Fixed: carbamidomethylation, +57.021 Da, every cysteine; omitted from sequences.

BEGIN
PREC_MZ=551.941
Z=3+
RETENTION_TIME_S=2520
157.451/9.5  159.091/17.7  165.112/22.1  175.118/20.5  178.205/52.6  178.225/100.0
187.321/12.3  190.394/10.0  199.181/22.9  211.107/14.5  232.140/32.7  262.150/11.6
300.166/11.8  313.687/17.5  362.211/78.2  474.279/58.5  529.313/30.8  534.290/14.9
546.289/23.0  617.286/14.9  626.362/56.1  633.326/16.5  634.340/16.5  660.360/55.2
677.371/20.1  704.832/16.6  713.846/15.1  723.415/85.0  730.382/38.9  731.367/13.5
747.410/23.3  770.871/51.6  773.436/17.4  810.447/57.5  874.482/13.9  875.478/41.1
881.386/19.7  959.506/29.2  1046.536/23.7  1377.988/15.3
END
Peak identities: y3 474.279; y4 660.360; y12^2 770.871; y2 232.140; y7 959.506; y8 1046.536; y1 175.118; b8 881.386; imm W 159.091; y5 773.436; y11-H2O^2 704.832; y11^2 713.846; b2-NH3 211.107
Likeliest peptide: LNENHSGELWK[+114.0429]GR
P(correct): 99%
Could also be: none in contention
Molecular formula: C70H108N24O23 | Calculated monoisotopic mass: 1652.8019 Da | Share of listed intensity explained: 31% | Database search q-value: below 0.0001 | Species: Homo sapiens | Precursor neutral mass: 1652.801 Da | Residues the ladder does not order: E3-H5, G7-E8

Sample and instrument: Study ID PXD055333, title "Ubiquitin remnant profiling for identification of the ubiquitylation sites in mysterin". The sample originates from Homo sapiens. Recorded for this sample: strain: HEK293T; material: cells; genotype: mysterin RING finger mutant (H4014N) overexpression; extract: K-ε-GG ubiquitin remnant peptide enrichment. Digestion was done with trypsin. Instrument = Orbitrap Fusion Lumos; fragmentation = HCD.